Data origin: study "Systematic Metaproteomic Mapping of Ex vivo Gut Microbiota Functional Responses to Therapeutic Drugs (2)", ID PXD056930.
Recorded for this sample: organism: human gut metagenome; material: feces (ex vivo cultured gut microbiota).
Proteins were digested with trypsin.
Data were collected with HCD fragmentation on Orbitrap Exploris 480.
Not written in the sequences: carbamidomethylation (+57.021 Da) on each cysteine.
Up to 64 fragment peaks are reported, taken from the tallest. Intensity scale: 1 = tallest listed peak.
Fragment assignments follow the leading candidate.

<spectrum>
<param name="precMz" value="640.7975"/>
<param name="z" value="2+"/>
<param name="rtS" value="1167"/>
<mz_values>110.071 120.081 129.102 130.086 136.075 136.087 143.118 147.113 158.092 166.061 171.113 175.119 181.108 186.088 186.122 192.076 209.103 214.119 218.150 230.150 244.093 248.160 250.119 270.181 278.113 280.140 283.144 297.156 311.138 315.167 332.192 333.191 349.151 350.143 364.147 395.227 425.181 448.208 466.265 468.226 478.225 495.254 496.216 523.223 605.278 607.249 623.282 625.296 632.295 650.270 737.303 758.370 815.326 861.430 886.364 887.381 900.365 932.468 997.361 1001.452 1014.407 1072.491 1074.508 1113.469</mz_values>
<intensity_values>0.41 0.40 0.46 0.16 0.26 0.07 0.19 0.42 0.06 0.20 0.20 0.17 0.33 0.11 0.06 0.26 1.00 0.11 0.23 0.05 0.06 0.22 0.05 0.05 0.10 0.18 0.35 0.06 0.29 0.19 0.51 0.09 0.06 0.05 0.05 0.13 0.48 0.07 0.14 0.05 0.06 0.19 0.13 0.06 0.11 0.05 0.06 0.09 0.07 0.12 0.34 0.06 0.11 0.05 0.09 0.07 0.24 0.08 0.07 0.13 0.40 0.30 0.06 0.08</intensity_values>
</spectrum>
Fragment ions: 147.11 (y1 +K); 248.16 (y2 +T); 395.23 (y3 +F); 466.27 (y4 +A); 758.37 (y6 +YE); 1001.45 (y8 +NE); 1072.49 (y9 +A); 605.28 (y10²⁺ +H); 209.10 (b2 +AH); 280.14 (b3 +A); 523.22 (b5 +NE); 815.33 (b7 +YE); 886.36 (b8 +A); 129.10 (y1-H2O); 130.09 (y1-NH3); 230.15 (y2-H2O); 181.11 (a2); 158.09 (internal AN-CO); 186.09 (internal AN); 244.09 (internal NE); 364.15 (internal YEA); 110.07 (imm H); 120.08 (imm F); 136.08 (imm Y)
Top candidate: AHANEYEAFTK, probability 0.99
Chemical formula: C57H81N15O19; Bonds covered: 8 of 10; Precursor neutral mass: 1279.580 Da; Stretches of unproven order: N4-E5, Y6-E7